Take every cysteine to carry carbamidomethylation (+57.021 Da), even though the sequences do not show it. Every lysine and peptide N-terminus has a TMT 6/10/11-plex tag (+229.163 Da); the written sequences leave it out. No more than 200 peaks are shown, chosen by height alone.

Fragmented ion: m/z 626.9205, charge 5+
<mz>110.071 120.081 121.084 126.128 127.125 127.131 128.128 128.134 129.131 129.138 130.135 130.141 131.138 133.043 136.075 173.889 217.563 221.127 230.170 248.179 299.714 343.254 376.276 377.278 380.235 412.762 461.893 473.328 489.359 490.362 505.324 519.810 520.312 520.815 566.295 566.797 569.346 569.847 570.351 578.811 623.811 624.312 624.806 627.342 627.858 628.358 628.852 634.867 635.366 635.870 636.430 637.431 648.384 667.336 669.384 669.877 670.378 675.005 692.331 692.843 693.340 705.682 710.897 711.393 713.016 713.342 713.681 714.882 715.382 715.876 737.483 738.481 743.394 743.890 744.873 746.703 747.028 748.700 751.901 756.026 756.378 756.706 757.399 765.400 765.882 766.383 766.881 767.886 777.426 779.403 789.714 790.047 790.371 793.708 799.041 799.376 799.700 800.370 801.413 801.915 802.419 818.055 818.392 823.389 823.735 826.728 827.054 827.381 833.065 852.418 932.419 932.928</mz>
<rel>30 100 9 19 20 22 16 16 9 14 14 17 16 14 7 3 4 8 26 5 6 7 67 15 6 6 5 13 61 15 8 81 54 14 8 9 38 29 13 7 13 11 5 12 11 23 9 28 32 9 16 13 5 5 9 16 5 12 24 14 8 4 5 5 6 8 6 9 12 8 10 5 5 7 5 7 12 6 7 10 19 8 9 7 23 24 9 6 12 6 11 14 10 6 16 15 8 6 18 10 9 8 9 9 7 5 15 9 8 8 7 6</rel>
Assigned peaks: y1 = 376.276 | y2 = 489.359 | y3 = 636.430 | y4 = 737.483 | y7²⁺ = 566.295 | y8²⁺ = 623.811 | y9²⁺ = 692.331 | y9³⁺ = 461.893 | y10²⁺ = 765.882 | b1 = 343.254 | b3²⁺ = 299.714 | b5²⁺ = 412.762 | b7²⁺ = 519.810 | b8²⁺ = 569.346 | b9²⁺ = 634.867 | b10²⁺ = 714.882 | b11²⁺ = 765.400 | b15³⁺ = 667.336 | Imm-H = 110.071 | Imm-F = 120.081 | Imm-C(cam) = 133.043 | tag ion = 230.170 | tag reporter = 126.128 | tag reporter = 127.125 | tag reporter = 127.131 | tag reporter = 128.128 | tag reporter = 128.134 | tag reporter = 129.131 | tag reporter = 129.138 | tag reporter = 130.135 | tag reporter = 130.141 | tag reporter = 131.138 | Imm-F isotope = 121.084 | y1 isotope = 377.278 | y2 isotope = 490.362 | b7²⁺ isotope = 520.312 | b7²⁺ 2nd isotope = 520.815 | y7²⁺ isotope = 566.797 | b8²⁺ isotope = 569.847 | b8²⁺ 2nd isotope = 570.351 | y8²⁺ isotope = 624.312 | b9²⁺ isotope = 635.366 | b9²⁺ 2nd isotope = 635.870 | y3 isotope = 637.431 | b10²⁺ isotope = 715.382 | y4 isotope = 738.481 | y10²⁺ isotope = 766.383 | y10²⁺ 2nd isotope = 766.881
Match: LVRPEVDVMCTAFHDNEETFLK with a sodium ion in place of a proton (+21.982 Da) (unlocalised)
Confidence: 90%
Organism: Homo sapiens | Observed mass: 3129.566 Da

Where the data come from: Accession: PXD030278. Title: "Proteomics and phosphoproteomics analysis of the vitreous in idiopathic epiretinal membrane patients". The origin of the sample is Homo sapiens. Conditions of this sample: material: vitreous humor. The proteins were cleaved with trypsin. Fragmentation by HCD; spectra measured on Orbitrap Exploris 480.